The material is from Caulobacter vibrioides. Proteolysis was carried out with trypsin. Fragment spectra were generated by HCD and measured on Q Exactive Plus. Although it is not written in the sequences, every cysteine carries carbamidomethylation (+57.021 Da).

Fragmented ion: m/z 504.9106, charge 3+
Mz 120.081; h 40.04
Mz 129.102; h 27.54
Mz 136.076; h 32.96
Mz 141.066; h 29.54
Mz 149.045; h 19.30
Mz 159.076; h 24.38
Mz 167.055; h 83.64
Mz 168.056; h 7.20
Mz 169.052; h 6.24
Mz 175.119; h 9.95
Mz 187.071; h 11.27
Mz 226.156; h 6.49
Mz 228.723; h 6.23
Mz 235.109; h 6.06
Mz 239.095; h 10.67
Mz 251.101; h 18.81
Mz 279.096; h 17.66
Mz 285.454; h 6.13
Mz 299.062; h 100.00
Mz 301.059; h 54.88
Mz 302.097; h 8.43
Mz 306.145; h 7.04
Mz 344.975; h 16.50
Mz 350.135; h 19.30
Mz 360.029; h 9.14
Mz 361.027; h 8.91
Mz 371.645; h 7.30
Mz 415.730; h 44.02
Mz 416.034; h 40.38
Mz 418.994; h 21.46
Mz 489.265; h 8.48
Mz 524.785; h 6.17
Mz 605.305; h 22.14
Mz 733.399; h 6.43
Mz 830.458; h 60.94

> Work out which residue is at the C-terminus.
R (arginine).

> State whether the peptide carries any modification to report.
None.

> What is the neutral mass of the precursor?
It comes to 1511.710 Da, via (m/z − 1.00728) × 3.

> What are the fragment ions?
- 175.119: y1+ +R
- 605.305: y5+
- 733.399: y6+ +K
- 830.458: y7+ +P
- 415.730: y7++
- 489.265: y8++ +F
- 524.785: y9++ +A
- 187.071: b2+ +AD
- 302.097: b3+ +D
- 159.076: a2+
- 350.135: int(DYA)
- 120.081: Imm-F
- 136.076: Imm-Y

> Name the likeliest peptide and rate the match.
ADDYAFPKGELMR
Chance of being right: 0.99

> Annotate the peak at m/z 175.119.
m/z 175.119 corresponds to y1+, i.e. the last residue (R), charge 1+.

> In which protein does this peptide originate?
Enoyl-[acyl-carrier-protein] reductase [NADH] (fabI, A0A0H3CEH0), residues 2 to 14.

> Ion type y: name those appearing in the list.
y1, y5, y6, y7, y8 and y9.